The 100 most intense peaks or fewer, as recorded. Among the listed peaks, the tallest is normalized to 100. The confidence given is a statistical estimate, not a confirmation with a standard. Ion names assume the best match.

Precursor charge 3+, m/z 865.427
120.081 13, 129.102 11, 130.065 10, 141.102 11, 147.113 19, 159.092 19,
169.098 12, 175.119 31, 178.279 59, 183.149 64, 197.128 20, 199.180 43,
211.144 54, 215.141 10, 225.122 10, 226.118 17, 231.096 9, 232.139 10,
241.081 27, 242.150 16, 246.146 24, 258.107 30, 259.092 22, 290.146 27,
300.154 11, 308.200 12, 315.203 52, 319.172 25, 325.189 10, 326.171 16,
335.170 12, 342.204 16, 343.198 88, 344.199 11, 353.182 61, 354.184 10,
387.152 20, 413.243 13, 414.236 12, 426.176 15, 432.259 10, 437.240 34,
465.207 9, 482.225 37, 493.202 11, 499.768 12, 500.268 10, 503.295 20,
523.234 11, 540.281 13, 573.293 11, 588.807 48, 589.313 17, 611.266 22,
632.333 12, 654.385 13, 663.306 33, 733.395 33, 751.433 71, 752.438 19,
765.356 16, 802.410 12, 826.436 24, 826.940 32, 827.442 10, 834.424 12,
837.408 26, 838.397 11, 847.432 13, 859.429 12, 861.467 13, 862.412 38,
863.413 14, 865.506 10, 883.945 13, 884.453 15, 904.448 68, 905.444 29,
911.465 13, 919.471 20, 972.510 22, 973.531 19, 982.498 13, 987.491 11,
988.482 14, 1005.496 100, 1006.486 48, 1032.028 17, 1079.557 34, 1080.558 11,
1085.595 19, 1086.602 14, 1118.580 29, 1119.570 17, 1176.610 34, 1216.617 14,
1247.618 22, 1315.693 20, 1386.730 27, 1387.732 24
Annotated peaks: 129.102 is y1-H2O+; 147.113 is y1+; 159.092 is imm W; 199.180 is a2+; 315.203 is y3+; 342.204 is b3+; 413.243 is b4+; 540.281 is y10++; 588.807 is y11++; 589.313 is y11++ M+1; 654.385 is y6+; 751.433 is y7+; 752.438 is y7+ M+1; 859.429 is parent-H2O+++; 911.465 is y8+; 982.498 is y9+; 1079.557 is y10+; 1080.558 is y10+ M+1; 1176.610 is y11+
Possible identities: {"LIDALESHHDTWPPAC(cam)PPLEPAK": "90%"}
Mods: carbamidomethylation on C16
Chemical formula: C117H176N30O35S
Intensity explained: 20%
Cleavages seen: 10 of 22
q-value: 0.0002
From protein: Sulfhydryl oxidase 1 (QSOX1, O00391)
Protein positions: 150-172
Species: Homo sapiens
Measured neutral mass: 2593.259 Da

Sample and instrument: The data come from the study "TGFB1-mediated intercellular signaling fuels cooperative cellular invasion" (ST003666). Derived from Homo sapiens. Conditions of this sample: material: conditioned medium; strain: follower subpopulation. Digest: trypsin. Precursors were fragmented using HCD; instrument: Thermo Orbitrap Fusion Lumos Tribrid.